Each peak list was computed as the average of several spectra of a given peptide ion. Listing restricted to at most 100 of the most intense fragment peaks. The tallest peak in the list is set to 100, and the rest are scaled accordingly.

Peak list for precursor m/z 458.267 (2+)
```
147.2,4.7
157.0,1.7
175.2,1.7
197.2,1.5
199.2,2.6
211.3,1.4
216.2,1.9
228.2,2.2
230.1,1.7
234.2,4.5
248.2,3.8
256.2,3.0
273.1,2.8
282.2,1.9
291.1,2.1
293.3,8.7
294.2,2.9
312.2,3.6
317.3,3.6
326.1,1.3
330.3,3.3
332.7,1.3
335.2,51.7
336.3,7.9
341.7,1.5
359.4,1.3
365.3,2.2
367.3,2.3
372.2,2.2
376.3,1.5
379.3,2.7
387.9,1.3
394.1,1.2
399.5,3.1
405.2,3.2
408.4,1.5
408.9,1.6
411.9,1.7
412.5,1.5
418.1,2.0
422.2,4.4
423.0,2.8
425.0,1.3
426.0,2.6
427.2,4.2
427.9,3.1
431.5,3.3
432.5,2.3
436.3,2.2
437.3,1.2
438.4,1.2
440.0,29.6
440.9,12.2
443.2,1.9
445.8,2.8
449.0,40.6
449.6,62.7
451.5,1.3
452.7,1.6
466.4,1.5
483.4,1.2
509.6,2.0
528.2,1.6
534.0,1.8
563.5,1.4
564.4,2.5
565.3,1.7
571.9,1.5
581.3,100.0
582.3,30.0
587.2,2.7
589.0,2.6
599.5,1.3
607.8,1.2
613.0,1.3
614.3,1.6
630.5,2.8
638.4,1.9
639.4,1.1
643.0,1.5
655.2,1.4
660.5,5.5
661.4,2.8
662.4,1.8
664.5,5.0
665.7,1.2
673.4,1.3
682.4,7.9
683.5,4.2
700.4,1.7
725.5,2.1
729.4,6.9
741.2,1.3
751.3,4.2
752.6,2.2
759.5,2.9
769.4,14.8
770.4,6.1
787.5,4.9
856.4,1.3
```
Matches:
1. RVPIDTSK: very strong, 99%
Mods: none
Chemical formula: C39H70N12O13
Calculated mass: 914.5185 Da
Explained intensity: 52%
Bond coverage: 5 of 7
Source protein: Large ribosomal subunit protein mL38 (mrpl35, O14341)
Location: 208-215
Taxon: Schizosaccharomyces pombe
Order not fixed by the main ion series: P3-D5
Peak identities: y1 (147.2), a2 (228.2), y2 (234.2), b2 (256.2), y3 (335.2), prec-H2O++ (449.6), b5-NH3 (564.4), b5 (581.3), b5 13C (582.3), b6 (682.4), b6 13C (683.5), y7 (759.5), b7 (769.4), b7 13C (770.4)

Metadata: Sample from Schizosaccharomyces pombe. These are CID spectra. The fragment scans are low resolution (about ±0.5 m/z).